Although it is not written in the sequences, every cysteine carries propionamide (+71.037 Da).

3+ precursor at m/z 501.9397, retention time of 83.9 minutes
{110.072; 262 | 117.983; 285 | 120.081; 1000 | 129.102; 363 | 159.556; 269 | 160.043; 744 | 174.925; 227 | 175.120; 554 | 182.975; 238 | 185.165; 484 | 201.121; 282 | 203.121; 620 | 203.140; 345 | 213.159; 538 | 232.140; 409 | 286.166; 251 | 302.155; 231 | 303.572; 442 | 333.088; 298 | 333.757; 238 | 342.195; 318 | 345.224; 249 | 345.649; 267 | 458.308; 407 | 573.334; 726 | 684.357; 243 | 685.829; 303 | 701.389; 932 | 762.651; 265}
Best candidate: MVAMVSALQDLIGR
Reliability: near certain
Chemical formula: C64H114N18O19S2 | Precursor mass error: +1.6 ppm | Bond coverage: 7 of 13 | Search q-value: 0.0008 | From protein: CDK5 regulatory subunit associated protein 3 (CDK5RAP3, Q0VCV3) | Taxon: Bos taurus | Residues the ladder does not order: M1-A3, M4-L8
Peak identities: 175.120 = y1 +R, 232.140 = y2 +G, 345.224 = y3 +I, 458.308 = y4 +L, 573.334 = y5 +D, 701.389 = y6 +Q, 302.155 = b3 +MVA, 342.195 = y6-H2O(2+), 203.121 = a2

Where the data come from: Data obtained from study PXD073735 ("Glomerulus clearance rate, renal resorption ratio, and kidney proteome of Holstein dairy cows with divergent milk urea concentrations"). The biological material was derived from Bos taurus. The sample: strain: German Holstein; material: kidney cortex and medulla; medium: total mixed ration, 15% crude protein. Peptides were generated by digestion with trypsin. Acquisition was done on Q Exactive HF.